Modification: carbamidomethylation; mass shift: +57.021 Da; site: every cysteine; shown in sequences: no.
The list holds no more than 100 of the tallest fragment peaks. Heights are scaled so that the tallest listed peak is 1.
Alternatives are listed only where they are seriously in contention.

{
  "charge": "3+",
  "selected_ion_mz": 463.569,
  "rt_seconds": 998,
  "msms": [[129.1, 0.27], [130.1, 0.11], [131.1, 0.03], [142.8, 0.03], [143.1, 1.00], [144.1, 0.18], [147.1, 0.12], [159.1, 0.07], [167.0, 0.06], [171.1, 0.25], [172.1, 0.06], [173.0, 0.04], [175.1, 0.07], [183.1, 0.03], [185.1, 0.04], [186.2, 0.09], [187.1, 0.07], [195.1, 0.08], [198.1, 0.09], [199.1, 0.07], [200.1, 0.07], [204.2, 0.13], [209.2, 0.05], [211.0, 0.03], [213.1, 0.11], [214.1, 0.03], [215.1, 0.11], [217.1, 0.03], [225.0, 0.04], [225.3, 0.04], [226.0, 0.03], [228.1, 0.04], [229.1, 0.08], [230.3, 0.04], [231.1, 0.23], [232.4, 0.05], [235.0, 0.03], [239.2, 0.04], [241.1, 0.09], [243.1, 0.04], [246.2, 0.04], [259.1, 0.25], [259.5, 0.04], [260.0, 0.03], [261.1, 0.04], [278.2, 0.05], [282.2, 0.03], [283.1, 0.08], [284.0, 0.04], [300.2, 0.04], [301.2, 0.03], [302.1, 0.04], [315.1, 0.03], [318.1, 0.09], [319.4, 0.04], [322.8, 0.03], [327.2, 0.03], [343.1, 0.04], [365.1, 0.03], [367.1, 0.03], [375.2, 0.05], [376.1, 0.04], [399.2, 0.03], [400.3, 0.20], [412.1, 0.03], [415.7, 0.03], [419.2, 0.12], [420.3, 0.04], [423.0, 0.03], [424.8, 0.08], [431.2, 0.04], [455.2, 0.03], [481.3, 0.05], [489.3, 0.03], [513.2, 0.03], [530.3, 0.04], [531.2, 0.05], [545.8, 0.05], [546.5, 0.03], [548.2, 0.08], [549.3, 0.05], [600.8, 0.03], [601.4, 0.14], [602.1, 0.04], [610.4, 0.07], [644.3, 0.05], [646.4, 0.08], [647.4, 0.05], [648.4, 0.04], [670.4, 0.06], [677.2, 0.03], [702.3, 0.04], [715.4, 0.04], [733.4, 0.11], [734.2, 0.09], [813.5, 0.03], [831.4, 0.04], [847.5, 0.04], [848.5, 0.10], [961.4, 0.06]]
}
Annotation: 147.1 [y1], 204.2 [y2], 318.1 [y3], 419.2 [y4], 548.2 [y5], 733.4 [y7], 847.5 [y8], 171.1 [b2], 215.1 [b4^2+], 129.1 [y1-H2O], 530.3 [y5-H2O], 143.1 [a2], 420.3 [y4 M+1]
What it could be:
1. AVEELNGKETNGK - 0.99
Modifications: none | Molecular formula: C57H97N17O23 | Calculated monoisotopic mass: 1387.6943 Da | Matched intensity: 32% | Backbone bonds with an ion: 9 of 12 | Taxon: Prymnesium parvum | Observed mass: 1387.685 Da

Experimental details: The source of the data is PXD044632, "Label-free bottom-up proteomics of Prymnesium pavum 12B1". The biological source of the sample is Prymnesium parvum. Sample details: strain: 12B1; material: lyophilized cell pellet; extract: tryptic peptides (urea/SDS lysate). Enzyme: trypsin. Fragmentation by HCD; spectra measured on Orbitrap Fusion. Fragment masses are of low resolution, good to about 0.5 m/z.